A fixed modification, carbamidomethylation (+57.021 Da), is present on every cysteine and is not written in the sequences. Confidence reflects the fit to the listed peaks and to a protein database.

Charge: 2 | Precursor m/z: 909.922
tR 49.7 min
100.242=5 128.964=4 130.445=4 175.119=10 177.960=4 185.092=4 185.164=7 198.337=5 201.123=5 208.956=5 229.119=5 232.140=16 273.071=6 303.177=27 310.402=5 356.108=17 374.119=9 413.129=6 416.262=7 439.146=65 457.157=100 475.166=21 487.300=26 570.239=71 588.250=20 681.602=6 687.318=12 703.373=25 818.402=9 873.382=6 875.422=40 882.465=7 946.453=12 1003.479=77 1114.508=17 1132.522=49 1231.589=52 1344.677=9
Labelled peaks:
- 175.119: y1
- 232.140: y2
- 303.177: y3
- 416.262: y4
- 487.300: y5
- 703.373: y7
- 818.402: y8
- 875.422: y9
- 946.453: y10
- 1003.479: y11
- 1132.522: y12
- 1231.589: y13
- 1344.677: y14
- 273.071: b2
- 374.119: b3
- 475.166: b4
- 588.250: b5
- 687.318: b6
- 873.382: b8
- 1114.508: y12-H2O
- 356.108: b3-H2O
- 457.157: b4-H2O
- 570.239: b5-H2O
- 201.123: int(VE-CO)
- 229.119: int(VE)
Candidate: [Formyl]-DETTIVEGAGDTDAIAGR, 0.90
Elemental formula: C73H119N21O33; Calculated mass: 1817.8279 Da; Matched intensity: 83%; Bond coverage: 15 of 17; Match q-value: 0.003; Source protein: Chaperonin GroEL 2 (groEL2, P9WPE7); Protein positions: 326-343; Measured neutral mass: 1817.829 Da; Order not fixed by the main ion series: D1-E2, T12-D13

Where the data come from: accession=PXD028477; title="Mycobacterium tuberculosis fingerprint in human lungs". Organisms in this study: Homo sapiens and Mycobacterium tuberculosis H37Rv. Digestion protease: trypsin. The instrument used was Q Exactive HF-X.